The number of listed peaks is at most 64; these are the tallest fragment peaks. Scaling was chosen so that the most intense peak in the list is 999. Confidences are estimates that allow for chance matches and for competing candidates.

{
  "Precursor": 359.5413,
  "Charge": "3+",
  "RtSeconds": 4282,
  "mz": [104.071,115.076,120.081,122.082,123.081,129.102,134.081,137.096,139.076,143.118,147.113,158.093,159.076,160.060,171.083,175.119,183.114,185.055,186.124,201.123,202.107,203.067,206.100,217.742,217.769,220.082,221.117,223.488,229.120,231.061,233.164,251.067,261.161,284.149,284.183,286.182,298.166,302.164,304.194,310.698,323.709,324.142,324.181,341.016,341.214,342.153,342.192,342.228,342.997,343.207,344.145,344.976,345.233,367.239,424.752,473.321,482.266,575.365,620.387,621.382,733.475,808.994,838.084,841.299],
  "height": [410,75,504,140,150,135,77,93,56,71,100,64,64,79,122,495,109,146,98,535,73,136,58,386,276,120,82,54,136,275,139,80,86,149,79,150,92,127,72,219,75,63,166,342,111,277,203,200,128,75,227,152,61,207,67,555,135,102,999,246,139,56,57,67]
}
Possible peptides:
1. LDDLFLK[Carbamidomethyl]R	75%
Precursor neutral mass: 1075.602 Da
Annotated peaks: y1 +R at 175.119, y3 +LK[Carbamidomethyl] at 473.321, y4 +F at 620.387, y4^2+ at 310.698, y5 +L at 733.475, y5^2+ at 367.239, y6^2+ +D at 424.752, y7^2+ +D at 482.266, b2 +LD at 229.120, b3 +D at 344.145, y1-NH3 at 158.093, y2-NH3 at 343.207, a2 at 201.123, F immonium at 120.081

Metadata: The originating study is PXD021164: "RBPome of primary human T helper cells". The sample comes from Homo sapiens. The sample: material: CD4+ T helper cells (TH0 culture); treatment: UV crosslinking; extract: oligo-dT RNA interactome capture eluate, RNase treated. Enzyme: trypsin. MS/MS on Q Exactive HF, fragmentation by HCD.